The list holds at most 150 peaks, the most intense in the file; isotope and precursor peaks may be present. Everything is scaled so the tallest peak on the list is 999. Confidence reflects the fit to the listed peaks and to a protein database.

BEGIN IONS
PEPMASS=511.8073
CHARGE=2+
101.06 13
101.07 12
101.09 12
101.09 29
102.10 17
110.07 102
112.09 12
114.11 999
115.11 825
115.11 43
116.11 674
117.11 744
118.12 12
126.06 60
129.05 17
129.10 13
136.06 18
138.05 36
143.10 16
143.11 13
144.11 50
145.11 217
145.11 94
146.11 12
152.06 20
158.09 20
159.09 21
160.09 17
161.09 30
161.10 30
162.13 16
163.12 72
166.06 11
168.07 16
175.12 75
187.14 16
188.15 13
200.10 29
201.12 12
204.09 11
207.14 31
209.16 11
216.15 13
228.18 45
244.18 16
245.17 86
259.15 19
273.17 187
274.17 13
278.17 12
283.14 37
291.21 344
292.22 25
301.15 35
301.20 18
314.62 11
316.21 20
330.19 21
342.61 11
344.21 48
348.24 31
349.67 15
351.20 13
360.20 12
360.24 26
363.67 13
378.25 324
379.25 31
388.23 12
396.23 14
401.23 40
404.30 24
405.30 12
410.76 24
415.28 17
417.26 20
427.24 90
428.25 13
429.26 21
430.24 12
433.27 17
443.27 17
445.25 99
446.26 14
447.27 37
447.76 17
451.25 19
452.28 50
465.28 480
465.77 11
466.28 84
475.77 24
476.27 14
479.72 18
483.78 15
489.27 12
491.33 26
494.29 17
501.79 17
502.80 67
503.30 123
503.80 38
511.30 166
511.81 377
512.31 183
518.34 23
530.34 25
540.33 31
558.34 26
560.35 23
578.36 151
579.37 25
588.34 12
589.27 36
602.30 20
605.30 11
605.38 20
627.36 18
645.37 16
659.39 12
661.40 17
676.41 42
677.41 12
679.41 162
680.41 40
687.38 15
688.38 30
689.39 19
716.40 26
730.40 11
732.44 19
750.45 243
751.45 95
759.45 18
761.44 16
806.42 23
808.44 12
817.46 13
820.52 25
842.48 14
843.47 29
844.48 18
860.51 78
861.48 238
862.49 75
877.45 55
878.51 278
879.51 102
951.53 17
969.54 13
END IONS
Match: [+144.1021]-QATISSK[+144.1021] - near certain, 99%
PTMs: an iTRAQ 4-plex tag on the N-terminus and an iTRAQ 4-plex tag on K7 | Molecular formula: C38[13C]6H79N11[15N]2O14 | Theoretical neutral mass: 1021.6011 Da | Intensity explained: 69% | Backbone bonds with an ion: 6 of 6 | Protein: Albumin (Alb, P07724) | Termini: one end was not made by the enzyme | Residues whose order the peaks leave open: none
Fragment ions:
101.07 → immonium Q
114.11 → tag reporter
115.11 → tag reporter
115.11 → tag reporter
116.11 → tag reporter
117.11 → tag reporter
118.12 → tag reporter iso1
145.11 → cleaved tag
146.11 → cleaved tag iso1
201.12 → int IS
245.17 → a1
273.17 → b1
274.17 → b1 iso1
291.21 → y1
292.22 → y1 iso1
316.21 → a2
344.21 → b2
360.24 → y2-H2O
378.25 → y2
379.25 → y2 iso1
417.26 → a3
427.24 → b3-H2O
428.25 → b3-H2O iso1
445.25 → b3
446.26 → b3 iso1
447.27 → y3-H2O
465.28 → y3
466.28 → y3 iso1
502.80 → prec-H2O++
503.30 → prec-NH3++
503.80 → prec-NH3++ iso1
511.81 → prec++
512.31 → prec++ iso1
530.34 → a4
540.33 → b4-H2O
558.34 → b4
560.35 → y4-H2O
578.36 → y4
579.37 → y4 iso1
627.36 → b5-H2O
645.37 → b5
661.40 → y5-H2O
679.41 → y5
680.41 → y5 iso1
732.44 → y6-H2O
750.45 → y6
751.45 → y6 iso1

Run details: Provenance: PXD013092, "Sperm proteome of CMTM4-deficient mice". Sample source (organism): Mus musculus. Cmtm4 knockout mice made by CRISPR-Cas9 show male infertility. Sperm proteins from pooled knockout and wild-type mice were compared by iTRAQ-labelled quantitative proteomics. The sample: material: sperm; itraq mix: Cmtm4 knockout and wild type. The proteins were cleaved with trypsin. Acquisition instrument: Q Exactive.